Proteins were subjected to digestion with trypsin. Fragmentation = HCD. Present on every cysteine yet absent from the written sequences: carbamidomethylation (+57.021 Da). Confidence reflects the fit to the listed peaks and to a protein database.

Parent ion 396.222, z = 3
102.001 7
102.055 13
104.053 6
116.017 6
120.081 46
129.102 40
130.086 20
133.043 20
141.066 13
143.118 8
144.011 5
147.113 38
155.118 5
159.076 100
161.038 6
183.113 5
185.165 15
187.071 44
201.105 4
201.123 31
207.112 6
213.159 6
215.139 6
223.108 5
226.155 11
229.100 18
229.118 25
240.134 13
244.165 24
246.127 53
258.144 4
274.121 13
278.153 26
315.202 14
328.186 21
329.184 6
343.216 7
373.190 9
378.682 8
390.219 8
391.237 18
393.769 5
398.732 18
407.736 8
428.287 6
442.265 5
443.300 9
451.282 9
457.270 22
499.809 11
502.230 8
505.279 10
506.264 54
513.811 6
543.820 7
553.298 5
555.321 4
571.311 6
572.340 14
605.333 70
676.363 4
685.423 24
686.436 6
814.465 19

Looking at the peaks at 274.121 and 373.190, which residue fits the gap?
With a residue mass of 99.068, valine (V) matches the gap of 99.069.

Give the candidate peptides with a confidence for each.
1) CLVEIEKAPK, probability 0.99

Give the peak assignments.
y1 at 147.113; y2 at 244.165; y3 at 315.202; y4 at 443.300; y5 at 572.340; y6 at 685.423; y6(2+) at 343.216; y7 at 814.465; y7(2+) at 407.736; y8(2+) at 457.270; y9(2+) at 513.811; b2 at 274.121; b3 at 373.190; b4 at 502.230; y1-H2O at 129.102; y1-NH3 at 130.086; y2-H2O at 226.155; y7-H2O(2+) at 398.732; a1 at 133.043; a2 at 246.127; precursor-H2O(3+) at 390.219; internal IEKA at 442.265; E immonium at 102.055

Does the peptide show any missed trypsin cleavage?
The sequence shows 1: after K7.

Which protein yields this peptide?
NADH-ubiquinone oxidoreductase 75 kDa subunit, mitochondrial (NDUFS1, P28331), residues 78 to 87.

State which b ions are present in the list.
b2, b3 and b4.